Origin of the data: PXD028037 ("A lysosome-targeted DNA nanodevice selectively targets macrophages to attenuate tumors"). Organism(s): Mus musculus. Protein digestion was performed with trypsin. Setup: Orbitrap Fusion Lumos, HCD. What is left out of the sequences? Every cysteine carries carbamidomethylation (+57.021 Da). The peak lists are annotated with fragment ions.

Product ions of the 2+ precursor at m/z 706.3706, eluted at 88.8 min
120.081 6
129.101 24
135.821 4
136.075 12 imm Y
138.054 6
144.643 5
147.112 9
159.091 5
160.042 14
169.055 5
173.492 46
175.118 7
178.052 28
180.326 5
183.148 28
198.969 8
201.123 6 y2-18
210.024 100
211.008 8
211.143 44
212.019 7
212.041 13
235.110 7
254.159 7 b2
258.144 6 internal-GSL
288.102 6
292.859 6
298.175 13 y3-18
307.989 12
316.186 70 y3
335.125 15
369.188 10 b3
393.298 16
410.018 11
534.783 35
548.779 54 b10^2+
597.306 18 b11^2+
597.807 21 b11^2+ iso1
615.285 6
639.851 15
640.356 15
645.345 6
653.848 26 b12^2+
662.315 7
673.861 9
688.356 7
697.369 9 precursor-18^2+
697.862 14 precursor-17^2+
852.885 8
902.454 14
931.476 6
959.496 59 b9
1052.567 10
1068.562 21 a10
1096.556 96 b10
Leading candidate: RPDLYGSLGHPLS [firm, 99%]
Modifications: none | Molecular formula: C63H98N18O19 | Explained intensity: 43% | Bonds covered: 6 of 12 | From protein: Deaminated glutathione amidase (Nit1, Q8VDK1) | Position in protein: 311-323 | Species: Mus musculus | Residues whose order the peaks leave open: R1-P2, L4-G9